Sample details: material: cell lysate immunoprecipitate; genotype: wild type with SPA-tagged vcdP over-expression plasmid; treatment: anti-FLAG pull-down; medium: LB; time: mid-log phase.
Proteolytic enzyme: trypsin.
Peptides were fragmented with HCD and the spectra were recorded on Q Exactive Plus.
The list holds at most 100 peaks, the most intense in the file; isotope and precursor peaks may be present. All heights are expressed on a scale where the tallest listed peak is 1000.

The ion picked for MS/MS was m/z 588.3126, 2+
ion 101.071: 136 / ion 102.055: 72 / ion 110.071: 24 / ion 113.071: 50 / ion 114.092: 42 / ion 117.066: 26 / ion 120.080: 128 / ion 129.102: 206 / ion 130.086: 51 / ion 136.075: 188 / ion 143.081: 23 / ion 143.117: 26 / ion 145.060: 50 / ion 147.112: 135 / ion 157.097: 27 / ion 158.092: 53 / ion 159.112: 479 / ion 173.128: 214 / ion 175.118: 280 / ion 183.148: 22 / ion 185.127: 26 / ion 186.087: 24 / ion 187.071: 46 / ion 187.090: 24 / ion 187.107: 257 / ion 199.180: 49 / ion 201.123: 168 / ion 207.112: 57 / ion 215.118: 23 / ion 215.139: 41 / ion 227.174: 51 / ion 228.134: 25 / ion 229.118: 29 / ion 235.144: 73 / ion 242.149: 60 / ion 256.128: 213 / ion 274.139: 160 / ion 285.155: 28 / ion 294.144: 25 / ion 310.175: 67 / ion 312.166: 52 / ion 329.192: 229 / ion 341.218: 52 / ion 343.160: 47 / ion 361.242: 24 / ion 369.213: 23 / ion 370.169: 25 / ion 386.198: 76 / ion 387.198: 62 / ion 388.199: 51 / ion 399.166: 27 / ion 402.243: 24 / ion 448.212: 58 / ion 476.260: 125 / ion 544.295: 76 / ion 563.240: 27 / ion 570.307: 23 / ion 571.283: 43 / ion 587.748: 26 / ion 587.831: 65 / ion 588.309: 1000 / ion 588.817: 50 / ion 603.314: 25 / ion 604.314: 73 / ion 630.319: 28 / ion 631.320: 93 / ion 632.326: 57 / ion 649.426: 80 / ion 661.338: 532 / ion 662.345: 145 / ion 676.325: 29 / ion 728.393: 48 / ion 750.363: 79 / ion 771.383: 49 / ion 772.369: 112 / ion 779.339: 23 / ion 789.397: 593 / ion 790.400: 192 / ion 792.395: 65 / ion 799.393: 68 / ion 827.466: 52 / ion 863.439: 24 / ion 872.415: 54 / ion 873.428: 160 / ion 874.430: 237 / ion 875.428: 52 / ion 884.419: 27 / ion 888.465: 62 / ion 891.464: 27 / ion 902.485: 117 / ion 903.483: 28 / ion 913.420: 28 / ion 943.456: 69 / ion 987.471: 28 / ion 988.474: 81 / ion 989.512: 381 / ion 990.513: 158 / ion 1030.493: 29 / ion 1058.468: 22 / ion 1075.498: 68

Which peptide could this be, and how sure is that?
{"SVSIQGQFPGR": 0.99}

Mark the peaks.
588.309 precursor++; 789.397 y7; 661.338 y6; 159.112 a2; 989.512 y9; 175.118 y1; 187.107 b2; 329.192 y3; 173.128 internal SI-CO; 256.128 b3-H2O; 790.400 y7 isotope; 201.123 internal SI; 274.139 b3; 990.513 y9 isotope; 662.345 y6 isotope; 101.071 imm Q; 120.080 imm F; 476.260 y4; 902.485 y8; 772.369 y7-NH3; 386.198 internal SIQG; 604.314 y5; 242.149 internal IQ; 158.092 y1-NH3; 312.166 y3-NH3; 903.483 y8 isotope; 186.087 internal QG; 369.213 b4-H2O

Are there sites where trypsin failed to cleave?
Zero.

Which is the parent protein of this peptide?
Delta-aminolevulinic acid dehydratase (VC_0105, Q9KVN6), residues 2 to 12.